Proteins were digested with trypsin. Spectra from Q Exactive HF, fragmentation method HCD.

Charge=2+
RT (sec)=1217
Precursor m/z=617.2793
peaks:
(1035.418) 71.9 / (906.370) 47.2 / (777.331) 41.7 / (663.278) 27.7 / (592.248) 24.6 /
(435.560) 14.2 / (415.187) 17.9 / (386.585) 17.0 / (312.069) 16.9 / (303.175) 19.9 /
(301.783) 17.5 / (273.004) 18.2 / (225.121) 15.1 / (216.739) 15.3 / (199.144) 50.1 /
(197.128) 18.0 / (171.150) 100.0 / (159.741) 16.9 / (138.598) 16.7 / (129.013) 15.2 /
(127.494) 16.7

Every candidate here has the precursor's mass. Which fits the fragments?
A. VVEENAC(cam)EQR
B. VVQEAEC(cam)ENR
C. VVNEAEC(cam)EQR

Candidate A.

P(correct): 0.99
Matched peaks: a2 171.150, b2 199.144, y2 303.175, y3-17 415.187, y4 592.248, y5 663.278, y6 777.331, y7 906.370, y8 1035.418